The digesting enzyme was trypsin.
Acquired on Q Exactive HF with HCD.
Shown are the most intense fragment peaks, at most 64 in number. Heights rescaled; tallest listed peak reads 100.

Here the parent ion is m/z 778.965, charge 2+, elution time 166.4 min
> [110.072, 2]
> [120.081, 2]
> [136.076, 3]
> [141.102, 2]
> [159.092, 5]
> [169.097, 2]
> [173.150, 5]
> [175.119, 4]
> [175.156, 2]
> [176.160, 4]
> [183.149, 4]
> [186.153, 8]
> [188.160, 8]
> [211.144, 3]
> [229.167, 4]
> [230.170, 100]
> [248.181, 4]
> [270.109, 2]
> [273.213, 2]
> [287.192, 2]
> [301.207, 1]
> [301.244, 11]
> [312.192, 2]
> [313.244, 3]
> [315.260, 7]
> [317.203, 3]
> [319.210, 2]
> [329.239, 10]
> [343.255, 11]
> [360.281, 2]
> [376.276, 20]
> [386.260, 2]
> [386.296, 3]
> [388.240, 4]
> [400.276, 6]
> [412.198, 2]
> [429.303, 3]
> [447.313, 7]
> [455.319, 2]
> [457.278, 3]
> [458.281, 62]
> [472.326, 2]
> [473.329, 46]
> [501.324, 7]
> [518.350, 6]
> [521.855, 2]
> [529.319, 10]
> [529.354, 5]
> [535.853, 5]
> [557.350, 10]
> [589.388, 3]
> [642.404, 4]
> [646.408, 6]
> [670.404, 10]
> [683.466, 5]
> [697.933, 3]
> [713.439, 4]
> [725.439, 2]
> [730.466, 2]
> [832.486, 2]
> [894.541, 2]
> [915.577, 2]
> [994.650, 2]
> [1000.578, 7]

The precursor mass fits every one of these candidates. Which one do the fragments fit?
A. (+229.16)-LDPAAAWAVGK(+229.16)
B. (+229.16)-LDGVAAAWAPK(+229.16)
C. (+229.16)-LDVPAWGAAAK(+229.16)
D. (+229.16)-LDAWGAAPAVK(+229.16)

Result: C, (+229.16)-LDVPAWGAAAK(+229.16).

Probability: 0.99
Annotated peaks: 376.276 (y1), 447.313 (y2), 518.350 (y3), 589.388 (y4), 646.408 (y5), 832.486 (y6), 1000.578 (y8), 343.255 (b1), 458.281 (b2), 557.350 (b3), 725.439 (b5), 429.303 (y2-H2O), 501.324 (y3-NH3), 315.260 (a1), 529.354 (a3), 412.198 (internal PAWG), 159.092 (immonium W), 230.170 (cleaved tag)
Likely co-fragmented peptide: (+229.16)-VAEIAK(+229.16)PGDPLTPLPK(+229.16), charge 3, m/z 778.49; its peaks: 400.276 (b2), 473.329 (y2), 529.319 (b3), 642.404 (b4), 683.466 (y4), 713.439 (b5), 994.650 (y7)